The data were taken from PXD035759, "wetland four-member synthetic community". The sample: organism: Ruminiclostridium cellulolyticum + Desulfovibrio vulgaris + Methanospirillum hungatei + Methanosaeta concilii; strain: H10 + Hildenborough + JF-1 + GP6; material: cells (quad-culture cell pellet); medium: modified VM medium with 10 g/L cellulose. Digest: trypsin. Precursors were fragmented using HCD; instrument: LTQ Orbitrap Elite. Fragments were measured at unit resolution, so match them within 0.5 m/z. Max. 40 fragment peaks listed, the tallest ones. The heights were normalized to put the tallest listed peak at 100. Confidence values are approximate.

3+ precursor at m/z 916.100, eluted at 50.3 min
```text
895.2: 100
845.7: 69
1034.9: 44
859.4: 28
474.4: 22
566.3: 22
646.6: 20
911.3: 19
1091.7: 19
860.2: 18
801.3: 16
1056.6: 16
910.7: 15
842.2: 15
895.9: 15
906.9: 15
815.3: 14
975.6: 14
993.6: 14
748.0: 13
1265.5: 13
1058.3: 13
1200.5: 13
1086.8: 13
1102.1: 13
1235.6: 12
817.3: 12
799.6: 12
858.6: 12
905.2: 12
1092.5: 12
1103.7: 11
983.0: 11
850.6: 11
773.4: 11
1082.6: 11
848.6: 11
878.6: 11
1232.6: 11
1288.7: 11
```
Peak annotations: [(566.3, "b(5)"), (842.2, "b(7)"), (845.7, "y(22)(3+)"), (895.2, "y(16)(2+)"), (975.6, "y(9)"), (993.6, "b(17)(2+)"), (1034.9, "y(18)(2+)"), (1058.3, "b(18)(2+)"), (1103.7, "y(10)"), (1265.5, "b(22)(2+)"), (1288.7, "b(11)")]
Top candidate: LVSEHIYDLAM[Oxidation]MSHQTLEPDAMAK
Chance of being right: 0.55
Alternative assignments: LVSEHIYDLAMM[Oxidation]SHQTLEPDAMAK - 0.30
The site of the modification is ambiguous.
From protein: Heat shock protein Hsp90 (Ccel_0492, B8I6I2)
Protein's organism: Ruminiclostridium cellulolyticum